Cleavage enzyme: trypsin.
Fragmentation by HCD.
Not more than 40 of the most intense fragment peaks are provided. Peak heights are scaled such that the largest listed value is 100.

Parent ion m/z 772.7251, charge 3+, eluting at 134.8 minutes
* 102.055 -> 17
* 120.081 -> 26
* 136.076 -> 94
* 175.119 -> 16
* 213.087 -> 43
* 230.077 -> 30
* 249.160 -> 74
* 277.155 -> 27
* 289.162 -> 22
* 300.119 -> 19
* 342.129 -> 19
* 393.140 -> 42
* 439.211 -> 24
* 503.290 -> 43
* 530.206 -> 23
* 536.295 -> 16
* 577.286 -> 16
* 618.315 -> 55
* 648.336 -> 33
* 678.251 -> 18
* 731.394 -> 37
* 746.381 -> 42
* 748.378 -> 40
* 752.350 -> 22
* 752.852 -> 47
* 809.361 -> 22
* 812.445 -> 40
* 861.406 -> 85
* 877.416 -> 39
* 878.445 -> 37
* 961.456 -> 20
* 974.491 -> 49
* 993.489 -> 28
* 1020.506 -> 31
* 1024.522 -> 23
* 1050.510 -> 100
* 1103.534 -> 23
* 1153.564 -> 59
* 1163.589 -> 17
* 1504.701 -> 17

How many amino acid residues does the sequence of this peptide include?
Residues: 20.

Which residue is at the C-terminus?
The residue is lysine (K).

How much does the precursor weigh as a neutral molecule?
From (m/z − 1.00728) × 3 we get 2315.153 Da.

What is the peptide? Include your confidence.
YLPRPANPDEIGN(deam)FIDENLK
Chance of being right: 0.99
Not ruled out: none

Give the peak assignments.
m/z 102.055: immonium E
m/z 120.081: immonium F
m/z 136.076: immonium Y
m/z 213.087: int(PD)
m/z 249.160: a2
m/z 277.155: b2
m/z 342.129: int(PDE)
m/z 536.295: int(PRPAN)
m/z 577.286: b10^2+
m/z 618.315: y5
m/z 731.394: y6
m/z 812.445: b7
m/z 993.489: y8
m/z 1020.506: y18^2+
m/z 1024.522: b9
m/z 1050.510: y9
m/z 1153.564: b10
m/z 1163.589: y10